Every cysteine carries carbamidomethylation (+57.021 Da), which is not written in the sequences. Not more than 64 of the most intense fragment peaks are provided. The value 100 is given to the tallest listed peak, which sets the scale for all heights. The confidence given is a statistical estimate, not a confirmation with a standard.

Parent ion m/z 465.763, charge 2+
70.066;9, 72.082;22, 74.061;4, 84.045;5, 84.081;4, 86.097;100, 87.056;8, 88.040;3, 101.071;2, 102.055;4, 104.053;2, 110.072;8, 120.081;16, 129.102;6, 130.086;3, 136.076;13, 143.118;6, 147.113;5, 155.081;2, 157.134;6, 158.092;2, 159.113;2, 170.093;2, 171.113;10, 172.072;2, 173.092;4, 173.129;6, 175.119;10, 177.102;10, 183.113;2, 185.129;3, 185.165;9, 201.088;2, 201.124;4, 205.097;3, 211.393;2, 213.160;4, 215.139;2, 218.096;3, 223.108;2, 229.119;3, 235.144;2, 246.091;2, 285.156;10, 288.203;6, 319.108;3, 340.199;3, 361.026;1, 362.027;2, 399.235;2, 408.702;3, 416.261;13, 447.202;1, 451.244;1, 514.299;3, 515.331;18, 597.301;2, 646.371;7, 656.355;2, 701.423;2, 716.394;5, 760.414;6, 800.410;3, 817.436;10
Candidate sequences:
- LGNMVQIR - 0.99
Molecular formula: C39H71N13O11S; Monoisotopic mass: 929.5117 Da; Bond coverage: 7 of 7; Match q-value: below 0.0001; Source protein: sn-glycerol-3-phosphate-binding periplasmic protein UgpB (ugpB, Q0K995); Protein's organism: Cupriavidus necator; Order not shown by the fragments: none
Peak assignments:
ion	m/z
y1	175.119
y2	288.203
y3	416.261
y4	515.331
y5	646.371
y6	760.414
y7	817.436
b2	171.113
b3	285.156
y1-NH3	158.092
y3-NH3	399.235
y7-NH3	800.410
a2	143.118
internal GN	172.072
internal NM-CO	218.096
internal NM	246.091
imm V	72.082
imm Q-NH3	84.045
imm L/I	86.097
imm N	87.056
imm Q	101.071
imm M	104.053

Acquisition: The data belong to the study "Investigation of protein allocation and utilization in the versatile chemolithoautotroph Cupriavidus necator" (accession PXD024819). The biological source of the sample is Cupriavidus necator H16. The sample: strain: H16 (DSM 428); genome: GCA_000009285.2; material: whole cells; setting: chemostat steady state; medium: minimal medium, ammonium limitation (fructose carbon source); dilution rate: 0.20 per hour. Proteins were cut into peptides with trypsin. MS instrument: Q Exactive HF | fragmentation: HCD.